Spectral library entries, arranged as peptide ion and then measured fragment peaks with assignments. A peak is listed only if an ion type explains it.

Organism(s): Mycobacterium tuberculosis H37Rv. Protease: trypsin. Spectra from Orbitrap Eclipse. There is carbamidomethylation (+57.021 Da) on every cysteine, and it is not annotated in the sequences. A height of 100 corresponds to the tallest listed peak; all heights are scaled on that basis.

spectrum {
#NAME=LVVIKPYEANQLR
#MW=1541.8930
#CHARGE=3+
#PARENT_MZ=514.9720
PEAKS
136.076:4 Imm-Y
158.092:6 y1-NH3
175.119:26 y1
185.165:61 a2
213.160:17 b2
288.204:4 y2
444.258:21 y11³⁺
495.756:9 y8²⁺
530.308:5 y4
551.293:8 y9-NH3²⁺
559.803:19 y9²⁺
601.342:12 y5
730.392:12 y6
893.454:10 y7
973.478:5 y8-NH3
990.503:100 y8
1118.601:8 y9
}
Confidence: 95%